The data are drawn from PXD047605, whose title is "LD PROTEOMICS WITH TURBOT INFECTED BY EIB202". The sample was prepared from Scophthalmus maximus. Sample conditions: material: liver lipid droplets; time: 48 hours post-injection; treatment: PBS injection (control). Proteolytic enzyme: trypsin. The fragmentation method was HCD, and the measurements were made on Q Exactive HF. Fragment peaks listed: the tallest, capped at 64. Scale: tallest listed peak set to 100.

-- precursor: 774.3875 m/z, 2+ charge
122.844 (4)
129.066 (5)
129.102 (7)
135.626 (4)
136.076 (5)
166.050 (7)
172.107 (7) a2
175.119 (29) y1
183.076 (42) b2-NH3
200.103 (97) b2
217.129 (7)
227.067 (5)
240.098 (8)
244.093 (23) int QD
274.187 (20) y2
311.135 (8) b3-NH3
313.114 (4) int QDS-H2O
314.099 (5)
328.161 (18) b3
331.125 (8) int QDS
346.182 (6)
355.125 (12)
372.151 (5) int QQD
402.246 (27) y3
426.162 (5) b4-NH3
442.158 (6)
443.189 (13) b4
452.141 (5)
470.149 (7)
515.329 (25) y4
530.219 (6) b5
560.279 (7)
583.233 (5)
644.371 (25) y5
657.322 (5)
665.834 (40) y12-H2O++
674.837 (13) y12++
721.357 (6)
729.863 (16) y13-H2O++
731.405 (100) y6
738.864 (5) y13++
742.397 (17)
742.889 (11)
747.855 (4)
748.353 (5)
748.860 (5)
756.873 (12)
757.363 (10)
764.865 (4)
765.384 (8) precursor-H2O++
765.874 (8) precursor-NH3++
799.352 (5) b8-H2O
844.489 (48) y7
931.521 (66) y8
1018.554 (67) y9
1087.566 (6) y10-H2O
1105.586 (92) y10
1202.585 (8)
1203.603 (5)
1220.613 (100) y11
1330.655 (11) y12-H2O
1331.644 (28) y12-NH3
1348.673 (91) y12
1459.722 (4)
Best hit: AQQDSSSLSELQVR 99%
Modified residues: none; Monoisotopic mass: 1546.7587 Da; Precursor error: +1.1 ppm; Explained intensity: 84%; Bond coverage: 13 of 13